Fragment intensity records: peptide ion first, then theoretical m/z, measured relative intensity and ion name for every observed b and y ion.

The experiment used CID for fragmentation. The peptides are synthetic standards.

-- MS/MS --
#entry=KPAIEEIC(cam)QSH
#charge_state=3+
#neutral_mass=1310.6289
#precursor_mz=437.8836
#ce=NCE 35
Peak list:
156.0768;200 y1,
226.1550;300 b2,
243.1088;700 y2,
266.1026;2199 y4^2+,
270.1630;300 b5^2+,
297.1921;100 b3,
322.6447;2300 y5^2+,
334.6843;1300 b6^2+,
371.1674;2099 y3,
387.1660;500 y6^2+,
391.2263;2900 b7^2+,
410.2762;1400 b4,
451.6873;500 y7^2+,
471.2417;1000 b8^2+,
508.2293;200 y8^2+,
531.1980;9999 y4,
535.2710;600 b9^2+,
539.3188;1100 b5,
543.7479;200 y9^2+,
592.2742;300 y10^2+,
644.2820;1000 y5,
668.3614;5200 b6,
773.3246;200 y6,
781.4454;1000 b7

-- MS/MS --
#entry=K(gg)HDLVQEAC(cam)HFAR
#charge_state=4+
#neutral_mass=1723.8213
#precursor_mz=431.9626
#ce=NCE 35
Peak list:
175.1190;100 y1,
190.6057;100 b2^2+,
246.1561;200 y2,
248.1192;200 b3^2+,
265.6453;200 y4^2+,
297.4694;100 y7^3+,
304.6612;400 b4^2+,
340.1556;3100 y8^3+,
345.6606;400 y5^2+,
354.1954;1700 b5^2+,
373.1784;500 y9^3+,
380.2041;200 b2,
381.1792;1300 y6^2+,
393.2245;300 y3,
399.1890;300 b9^3+,
410.8731;200 y10^3+,
418.2247;9999 b6^2+,
445.7005;1700 y7^2+,
482.7460;300 b7^2+,
495.2310;1899 b3,
509.7298;4699 y8^2+,
518.2645;200 b8^2+,
530.2834;300 y4,
559.2640;1200 y9^2+,
598.2798;100 b9^2+,
608.3151;700 b4,
615.8060;600 y10^2+,
673.3195;500 y11^2+,
707.3835;300 b5,
741.8489;600 y12^2+,
761.3511;100 y6

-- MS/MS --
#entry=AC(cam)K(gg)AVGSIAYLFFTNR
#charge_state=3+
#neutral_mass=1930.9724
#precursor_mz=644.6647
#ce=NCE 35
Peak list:
232.0750;200 b2,
237.6101;200 b3^2+,
269.1426;200 y4^2+,
289.1619;2300 y2,
342.6768;400 y5^2+,
351.1736;100 b6^2+,
390.2096;3798 y3,
394.6896;200 b7^2+,
399.2189;700 y6^2+,
451.2317;800 b8^2+,
474.2129;1000 b3,
480.7505;900 y7^2+,
486.7502;1700 b9^2+,
516.2691;800 y8^2+,
537.2780;7299 y4,
545.2501;1700 b4,
568.2819;1999 b10^2+,
572.8111;400 y9^2+,
616.3271;3798 y10^2+,
624.8239;9398 b11^2+,
684.3464;9999 y5,
694.3721;200 y12^2+,
698.3581;4599 b12^2+,
701.3399;500 b6,
729.8906;700 y13^2+,
771.8923;3501 b13^2+,
788.3719;600 b7,
797.4304;2099 y6,
822.4161;4799 b14^2+,
850.9596;500 y14^2+,
879.4376;1100 b15^2+,
901.4560;1400 b8,
960.4938;1600 y7,
972.4931;800 b9,
1031.5309;800 y8,
1135.5564;500 b10,
1248.6405;200 b11

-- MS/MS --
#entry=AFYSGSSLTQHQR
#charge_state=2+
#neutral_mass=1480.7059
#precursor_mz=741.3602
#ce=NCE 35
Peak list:
219.1128;300 b2,
303.1775;1600 y2,
382.1761;500 b3,
435.2330;200 y7^2+,
440.2365;3601 y3,
469.2082;400 b4,
478.7491;400 y8^2+,
507.2598;900 y9^2+,
526.2296;300 b5,
550.7758;5000 y10^2+,
568.2950;3300 y4,
613.2617;500 b6,
632.3074;9999 y11^2+,
654.3044;100 b12^2+,
669.3427;7001 y5,
700.2937;400 b7,
705.8417;1800 y12^2+,
782.4268;2700 y6,
813.3777;400 b8,
869.4588;3798 y7,
914.4254;500 b9,
956.4908;3100 y8,
1013.5123;4599 y9,
1042.4840;500 b10,
1100.5443;4599 y10,
1179.5430;2400 b11,
1263.6077;1300 y11,
1307.6014;1200 b12

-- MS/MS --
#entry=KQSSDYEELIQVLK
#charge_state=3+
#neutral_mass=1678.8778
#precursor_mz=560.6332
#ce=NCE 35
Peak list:
244.1656;200 y4^2+,
257.1608;100 b2,
260.1969;1200 y2,
300.7076;500 y5^2+,
344.1928;200 b3,
355.1612;200 b6^2+,
357.2496;1200 y6^2+,
359.2653;1500 y3,
419.6825;1100 b7^2+,
421.7709;900 y7^2+,
431.2249;200 b4,
484.2038;3100 b8^2+,
486.2922;900 y8^2+,
487.3239;4199 y4,
540.7458;7201 b9^2+,
546.2518;1400 b5,
597.2878;3000 b10^2+,
600.4079;6699 y5,
625.3373;200 y10^2+,
661.3171;9999 b11^2+,
668.8534;200 y11^2+,
709.3151;1600 b6,
710.8514;4099 b12^2+,
712.3694;300 y12^2+,
713.4920;2500 y6,
767.3934;9701 b13^2+,
776.3987;600 y13^2+,
838.3577;1000 b7,
842.5346;1500 y7,
967.4003;1300 b8,
971.5771;200 y8,
1080.4844;400 b9

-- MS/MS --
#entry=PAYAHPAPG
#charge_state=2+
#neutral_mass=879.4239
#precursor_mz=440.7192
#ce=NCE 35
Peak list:
169.0972;400 b2,
173.0921;6401 y2,
319.1583;300 b6^2+,
332.1605;200 b3,
341.1819;2300 y4,
354.6768;3000 b7^2+,
356.6743;100 y7^2+,
403.1976;500 b4,
478.2408;100 y5,
540.2565;2300 b5,
549.2780;300 y6,
637.3093;100 b6,
708.3464;9999 b7,
712.3413;1300 y7,
783.3784;300 y8

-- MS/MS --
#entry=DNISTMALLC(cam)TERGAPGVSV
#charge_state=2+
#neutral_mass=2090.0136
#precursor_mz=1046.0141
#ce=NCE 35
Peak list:
458.2609;5097 y5,
529.2980;100 y6,
586.3195;200 y7,
742.4206;300 y8,
817.3873;600 b15^2+,
846.4026;300 b8,
865.9136;200 b16^2+,
871.4632;300 y9,
894.4244;500 b17^2+,
931.4791;100 y18^2+,
943.9586;6201 b18^2+,
959.4866;400 b9,
972.5109;300 y10,
987.4746;1100 b19^2+,
988.5006;200 y19^2+,
1119.5173;200 b10,
1132.5415;800 y11,
1245.6256;500 y12,
1358.7097;200 y13,
1429.7468;100 y14,
1505.7086;800 b13,
1562.7301;200 b14,
1633.7672;9999 b15

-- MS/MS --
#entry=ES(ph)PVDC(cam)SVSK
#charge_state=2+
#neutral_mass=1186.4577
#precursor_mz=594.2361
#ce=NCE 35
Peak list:
234.1448;3000 y2,
290.6416;200 y5^2+,
297.0482;900 b2,
333.2133;700 y3,
420.2453;3501 y4,
446.2157;4499 y8^2+,
493.1694;1700 b4,
529.7148;100 y9^2+,
580.2759;5497 y5,
608.1964;500 b5,
695.3029;9999 y6,
768.2270;100 b6,
794.3713;500 y7,
891.4241;2500 y8,
954.3275;100 b8,
1041.3595;200 b9

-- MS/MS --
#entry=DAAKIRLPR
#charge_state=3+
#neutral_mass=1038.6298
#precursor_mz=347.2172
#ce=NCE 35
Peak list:
187.0713;500 b2,
271.1821;100 y4^2+,
327.7241;900 y5^2+,
328.1979;400 b6^2+,
385.2558;100 y3,
391.7716;1400 y6^2+,
427.2902;9999 y7^2+,
462.8087;900 y8^2+

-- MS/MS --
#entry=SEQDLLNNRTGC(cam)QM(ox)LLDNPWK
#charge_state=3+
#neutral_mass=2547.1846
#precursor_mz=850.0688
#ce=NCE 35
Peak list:
333.1921;100 y2,
345.1405;200 b3,
430.2449;900 y3,
443.2451;200 y7^2+,
460.1674;600 b4,
544.2878;1899 y4,
573.2515;1100 b5,
580.7921;400 y9^2+,
586.2888;200 b10^2+,
614.7994;200 b11^2+,
659.3148;1600 y5,
660.8074;800 y10^2+,
686.3356;1700 b6,
689.3181;800 y11^2+,
694.8148;200 b12^2+,
739.8420;1500 y12^2+,
758.8441;300 b13^2+,
772.3988;5600 y6,
800.3785;600 b7,
817.8925;2800 y13^2+,
832.3618;3200 b14^2+,
874.9140;3000 y14^2+,
885.4828;1000 y7,
888.9038;800 b15^2+,
914.4214;500 b8,
931.9354;9999 y15^2+,
945.4459;900 b16^2+,
988.4775;9301 y16^2+,
1002.9593;1300 b17^2+,
1032.5183;700 y8,
1045.0195;2900 y17^2+,
1059.9808;1400 b18^2+,
1070.5225;1200 b9,
1102.5330;3999 y18^2+,
1108.5072;300 b19^2+,
1160.5769;400 y9,
1166.5623;3100 y19^2+,
1171.5702;500 b10,
1201.5469;600 b20^2+,
1228.5917;300 b11,
1320.6075;300 y10,
1377.6290;300 y11,
1388.6223;200 b12,
1478.6766;200 y12